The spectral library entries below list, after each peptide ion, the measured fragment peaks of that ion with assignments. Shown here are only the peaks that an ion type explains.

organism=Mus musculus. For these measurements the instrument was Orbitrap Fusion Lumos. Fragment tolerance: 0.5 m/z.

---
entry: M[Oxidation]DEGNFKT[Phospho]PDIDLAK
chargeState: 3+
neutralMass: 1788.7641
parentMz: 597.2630
MZ: [129.07,147.06,201.14,218.11,263.11,331.22,386.36,420.15,427.68,446.32,559.37,674.32,771.48,772.43]
RelativeIntensity: [100,57,25,45,30,28,44,21,29,24,32,25,58,34]
ion: ["y1-H2O","y1","y2-NH3","y2","b2","y3","y7^2","b7^2","y8-H3PO4^2","y4","y5","y6","y7","y7 13C"]
Assignment confidence: 99%

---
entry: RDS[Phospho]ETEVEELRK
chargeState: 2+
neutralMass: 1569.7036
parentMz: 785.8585
MZ: [129.12,244.09,272.17,341.19,416.33,417.20,470.21,545.25,652.20,737.08,928.42,1057.43,1132.61]
RelativeIntensity: [11,6,13,21,17,5,6,4,4,100,6,8,6]
ion: ["a1 or y1-H2O","a2","b2","b3-H3PO4","y3","y3 13C","b4-H3PO4","y4","b5-NH3","precursor-H3PO4^2","b8-H3PO4","b9-H3PO4","y9"]
Assignment confidence: 90%
Runners-up: RDSET[Phospho]EVEELRK, probability 5%